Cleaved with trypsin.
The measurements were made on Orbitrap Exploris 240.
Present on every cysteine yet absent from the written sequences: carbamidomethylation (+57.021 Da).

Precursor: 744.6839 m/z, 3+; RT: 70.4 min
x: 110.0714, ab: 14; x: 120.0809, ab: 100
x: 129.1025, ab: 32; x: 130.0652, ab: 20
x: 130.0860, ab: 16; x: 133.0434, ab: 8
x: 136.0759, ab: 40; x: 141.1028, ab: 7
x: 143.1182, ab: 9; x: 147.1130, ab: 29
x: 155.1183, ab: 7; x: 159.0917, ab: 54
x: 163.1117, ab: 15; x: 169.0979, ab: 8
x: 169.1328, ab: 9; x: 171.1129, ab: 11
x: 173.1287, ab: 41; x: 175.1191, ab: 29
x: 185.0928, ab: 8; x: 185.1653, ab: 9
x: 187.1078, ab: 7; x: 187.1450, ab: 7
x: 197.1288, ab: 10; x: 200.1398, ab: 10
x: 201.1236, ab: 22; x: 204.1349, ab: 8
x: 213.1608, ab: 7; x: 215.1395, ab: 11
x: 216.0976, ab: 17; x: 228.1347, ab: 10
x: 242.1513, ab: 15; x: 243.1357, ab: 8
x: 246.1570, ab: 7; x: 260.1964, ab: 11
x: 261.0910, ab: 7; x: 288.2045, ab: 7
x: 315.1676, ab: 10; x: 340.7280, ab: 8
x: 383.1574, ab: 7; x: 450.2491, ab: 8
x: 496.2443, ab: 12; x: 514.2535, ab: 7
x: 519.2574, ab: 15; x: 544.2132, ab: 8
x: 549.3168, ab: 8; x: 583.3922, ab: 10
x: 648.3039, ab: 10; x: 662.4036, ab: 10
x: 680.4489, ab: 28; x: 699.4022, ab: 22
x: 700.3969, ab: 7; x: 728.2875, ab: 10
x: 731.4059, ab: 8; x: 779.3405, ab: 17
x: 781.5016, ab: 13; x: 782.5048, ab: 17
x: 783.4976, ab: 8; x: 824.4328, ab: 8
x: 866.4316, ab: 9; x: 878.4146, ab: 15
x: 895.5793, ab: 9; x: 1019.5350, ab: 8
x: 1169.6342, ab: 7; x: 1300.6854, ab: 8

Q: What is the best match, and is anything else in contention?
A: SPESLPSPAMEDIVMEWEGK (prob. 0.90)

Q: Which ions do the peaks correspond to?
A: 129.10 y1-H2O, 130.09 y1-NH3, 147.11 y1, 159.09 Imm-W, 185.09 b2, 187.11 y2-NH3, 204.13 y2, 315.17 y3-H2O, 383.16 b4-H2O, 496.24 y8²⁺, 514.25 b5, 519.26 y4, 544.21 int PAMED, 648.30 y5, 779.34 y6, 866.43 b9, 878.41 y7

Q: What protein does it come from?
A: Microtubule associated protein 1A (MAP1A, G1SNP7), residues 1312 to 1331.

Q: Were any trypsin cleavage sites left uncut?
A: Zero.